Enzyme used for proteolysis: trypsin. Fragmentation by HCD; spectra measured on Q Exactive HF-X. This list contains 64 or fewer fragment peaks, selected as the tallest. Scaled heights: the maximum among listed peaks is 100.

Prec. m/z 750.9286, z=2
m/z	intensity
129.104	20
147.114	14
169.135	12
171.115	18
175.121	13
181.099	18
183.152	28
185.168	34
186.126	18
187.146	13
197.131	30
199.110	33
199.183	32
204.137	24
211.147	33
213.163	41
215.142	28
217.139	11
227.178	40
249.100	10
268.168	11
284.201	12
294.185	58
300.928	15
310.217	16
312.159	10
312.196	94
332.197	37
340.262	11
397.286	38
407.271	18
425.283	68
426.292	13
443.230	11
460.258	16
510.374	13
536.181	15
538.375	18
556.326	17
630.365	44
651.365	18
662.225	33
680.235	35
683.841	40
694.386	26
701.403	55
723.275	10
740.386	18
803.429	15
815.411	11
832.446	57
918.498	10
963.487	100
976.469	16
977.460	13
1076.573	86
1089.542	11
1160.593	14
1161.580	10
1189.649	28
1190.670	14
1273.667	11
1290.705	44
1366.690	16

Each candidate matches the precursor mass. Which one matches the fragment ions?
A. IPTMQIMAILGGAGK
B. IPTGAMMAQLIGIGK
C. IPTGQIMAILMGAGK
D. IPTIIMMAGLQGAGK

D. b and y ions that find a matching peak: 10 for A, 7 for B, 8 for C and 15 for D.

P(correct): 0.99
Ions assigned:
* 129.104 = y1-H2O+
* 147.114 = y1+
* 171.115 = internal GL
* 181.099 = internal PT-H2O
* 183.152 = a2+
* 186.126 = y2-H2O+
* 187.146 = internal TI-CO
* 197.131 = internal TI-H2O
* 199.110 = internal PT
* 199.183 = internal II-CO
* 204.137 = y2+
* 211.147 = b2+
* 215.142 = internal TI
* 227.178 = internal II
* 284.201 = a3+
* 294.185 = b3-H2O+
* 312.196 = b3+
* 332.197 = y4+
* 397.286 = a4+
* 407.271 = b4-H2O+
* 425.283 = b4+
* 443.230 = y5-NH3+
* 460.258 = y5+
* 556.326 = internal PTIIM
* 630.365 = y7+
* 694.386 = y14++
* 701.403 = y8+
* 815.411 = y9-NH3+
* 832.446 = y9+
* 963.487 = y10+
* 1076.573 = y11+
* 1189.649 = y12+
* 1290.705 = y13+